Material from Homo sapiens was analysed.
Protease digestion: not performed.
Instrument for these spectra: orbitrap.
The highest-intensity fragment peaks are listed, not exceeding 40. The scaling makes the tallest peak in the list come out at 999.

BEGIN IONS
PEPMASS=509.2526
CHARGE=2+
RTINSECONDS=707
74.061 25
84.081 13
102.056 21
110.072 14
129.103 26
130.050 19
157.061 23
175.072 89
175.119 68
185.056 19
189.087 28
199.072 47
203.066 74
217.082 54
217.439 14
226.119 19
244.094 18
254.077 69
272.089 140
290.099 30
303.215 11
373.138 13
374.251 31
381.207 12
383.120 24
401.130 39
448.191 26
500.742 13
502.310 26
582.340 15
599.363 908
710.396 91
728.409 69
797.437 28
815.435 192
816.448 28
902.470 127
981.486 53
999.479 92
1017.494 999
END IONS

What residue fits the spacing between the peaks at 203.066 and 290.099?
The gap amounts to 87.033; the matching residue is serine (S) at residue mass 87.032.

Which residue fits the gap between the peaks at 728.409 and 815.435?
The residue mass of serine (S) is 87.032, which matches the gap of 87.026.

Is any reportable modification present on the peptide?
No, none to report.

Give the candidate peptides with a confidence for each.
1) DSSEPQAKR (99%)

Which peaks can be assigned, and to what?
84.081  immonium K-NH3
102.056  immonium E
175.072  a2
175.119  y1
185.056  b2-H2O
189.087  internal-SE-CO
199.072  internal-SE-H2O
203.066  b2
217.082  internal-SE
226.119  internal-PQ
272.089  b3-H2O
290.099  b3
303.215  y2
374.251  y3
401.130  b4-H2O
500.742  prec-NH3^2+
502.310  y4
582.340  y5-NH3
599.363  y5
710.396  y6-H2O
728.409  y6
815.435  y7
902.470  y8
1017.494  prec

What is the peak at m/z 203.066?
m/z 203.066 is assigned as b2, that is, the first 2 residues (DS), charge 1+.